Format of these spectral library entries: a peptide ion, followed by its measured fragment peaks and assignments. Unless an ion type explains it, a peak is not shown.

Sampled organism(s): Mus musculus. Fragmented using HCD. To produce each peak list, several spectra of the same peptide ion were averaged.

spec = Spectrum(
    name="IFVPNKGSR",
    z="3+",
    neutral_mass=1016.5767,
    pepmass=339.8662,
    data=[
    (72.081, 24, "immonium V"),
    (84.081, 11, "immonium K-NH3"),
    (86.097, 100, "immonium L/I"),
    (112.087, 2, "immonium R-NH3"),
    (120.081, 51, "immonium F"),
    (169.133, 3, "internal-VP-CO"),
    (175.119, 4, "y1"),
    (184.108, 2, "internal-PN-CO"),
    (197.128, 1, "internal-VP"),
    (212.102, 7, "internal-PN"),
    (219.149, 29, "internal-FV-CO"),
    (233.164, 10, "a2"),
    (243.145, 2, "internal-NK"),
    (247.143, 4, "internal-FV"),
    (261.159, 4, "b2"),
    (281.157, 1, "y5^2"),
    (319.172, 10, "y3"),
    (321.175, 6, "y6-NH3^2"),
    (329.685, 14, "y6^2"),
    (379.218, 1, "y7^2"),
    (447.267, 9, "y4"),
    (544.284, 3, "y5-NH3"),
    (561.309, 14, "y5"),
    (641.334, 3, "y6-NH3"),
    (658.362, 29, "y6")
]
)
Match confidence: 0.99

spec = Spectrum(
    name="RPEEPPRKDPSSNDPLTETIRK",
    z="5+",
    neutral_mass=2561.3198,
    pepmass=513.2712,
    data=[
    (147.113, 4, "y1"),
    (183.149, 19, "internal-PL-CO"),
    (185.092, 8, "internal-PS"),
    (202.082, 5, "internal-SN"),
    (203.103, 5, "internal-TE-CO"),
    (211.144, 6, "internal-PL"),
    (213.087, 6, "internal-DP"),
    (231.098, 5, "internal-TE"),
    (254.161, 10, "b2"),
    (259.176, 5, "y4^2"),
    (286.188, 6, "y2-NH3"),
    (303.214, 8, "y2"),
    (314.692, 5, "y5-H2O^2"),
    (317.110, 4, "internal-SND"),
    (319.863, 3, "y8^3"),
    (369.196, 10, "b9^3"),
    (374.222, 8, "y6^2"),
    (383.204, 15, "b3"),
    (416.298, 13, "y3"),
    (431.729, 4, "b7^2"),
    (470.284, 9, "y8-H2O^2"),
    (479.289, 17, "y8^2"),
    (497.283, 3, "internal-PRKD"),
    (497.582, 9, "b13^3"),
    (500.284, 3, "internal-ETIR"),
    (501.195, 4, "internal-PSSND"),
    (517.345, 43, "y4"),
    (535.925, 81, "b14^3"),
    (544.287, 4, "b9-H2O^2"),
    (544.779, 4, "b9-NH3^2"),
    (553.291, 57, "b9^2"),
    (568.277, 6, "b15^3"),
    (594.336, 4, "internal-PPRKD"),
    (628.378, 8, "y5-H2O"),
    (636.331, 6, "b11-H2O^2"),
    (645.334, 7, "b11^2"),
    (646.388, 49, "y5"),
    (679.844, 10, "b12-H2O^2"),
    (688.849, 9, "b12^2"),
    (729.425, 10, "y6-H2O"),
    (730.413, 3, "y6-NH3"),
    (736.866, 5, "b13-H2O^2"),
    (745.870, 20, "b13^2"),
    (747.436, 100, "y6"),
    (794.378, 14, "b14-H2O^2"),
    (803.384, 48, "b14^2"),
    (842.508, 3, "y7-H2O"),
    (860.519, 16, "y7"),
    (939.569, 3, "y8-H2O"),
    (957.573, 11, "y8")
]
)
Match confidence: 0.99